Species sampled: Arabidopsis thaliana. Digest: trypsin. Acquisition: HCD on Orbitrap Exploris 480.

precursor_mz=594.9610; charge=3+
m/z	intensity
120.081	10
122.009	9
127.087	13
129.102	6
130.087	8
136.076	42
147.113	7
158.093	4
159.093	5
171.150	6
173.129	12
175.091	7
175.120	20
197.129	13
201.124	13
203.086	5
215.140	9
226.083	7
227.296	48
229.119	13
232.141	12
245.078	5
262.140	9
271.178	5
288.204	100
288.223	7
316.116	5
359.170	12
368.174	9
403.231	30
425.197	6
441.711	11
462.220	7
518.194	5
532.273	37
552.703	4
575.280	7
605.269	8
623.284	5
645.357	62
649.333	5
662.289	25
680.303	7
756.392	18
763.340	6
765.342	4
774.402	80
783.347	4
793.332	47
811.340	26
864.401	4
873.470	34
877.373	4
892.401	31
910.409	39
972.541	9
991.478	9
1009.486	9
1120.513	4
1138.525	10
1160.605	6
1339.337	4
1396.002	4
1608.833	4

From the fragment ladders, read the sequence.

The precursor ion at m/z 594.9610 carries charge 3+, so its neutral mass is 1781.861 Da.

Beginning at water plus a proton (19.018), read the y ions from the C-terminus:
y1 175.120: +156.102 = R
y2 288.204: +113.084 = L/I
y3 403.231: +115.027 = D
y4 532.273: +129.042 = E
y5 645.357: +113.084 = L/I
y6 774.402: +129.045 = E
y7 873.470: +99.068 = V
y8 972.541: +99.071 = V
y10 1160.605: +188.064 = a gap, perhaps G + M, or S + T
From the final y ion to the full peptide (MH+): 622.26 = a stretch of undetermined residues

b ladder, starting at 1.007 for a proton, read from the N-terminus:
b? 623.284: +622.277 = a stretch of undetermined residues
b? 680.303: +57.019 = G
b? 811.340: +131.037 = M
b? 910.409: +99.069 = V
b? 1009.486: +99.077 = V
b? 1138.525: +129.039 = E

Result: {622.277}GMVVELEDLR, incomplete where a mass is shown. L is written for L/I.

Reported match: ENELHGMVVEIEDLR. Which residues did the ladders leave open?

622.277 = ENELH (calculated 622.271)
Calculated mass 1781.862 Da; observed 1781.861 Da.

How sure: almost certain
Annotated peaks: 175.120 -> y1; 288.204 -> y2; 403.231 -> y3; 532.273 -> y4; 645.357 -> y5; 774.402 -> y6; 873.470 -> y7; 972.541 -> y8; 1160.605 -> y10; 649.333 -> y11^2; 623.284 -> b5; 680.303 -> b6; 811.340 -> b7; 910.409 -> b8; 1009.486 -> b9; 1138.525 -> b10; 158.093 -> y1-17; 271.178 -> y2-17; 756.392 -> y6-18; 226.083 -> b2-18; 605.269 -> b5-18; 662.289 -> b6-18; 793.332 -> b7-18; 892.401 -> b8-18; 991.478 -> b9-18; 1120.513 -> b10-18; 783.347 -> a7; 201.124 -> internal VE-28; 229.119 -> internal VE; 245.078 -> internal ED; 425.197 -> internal HGMV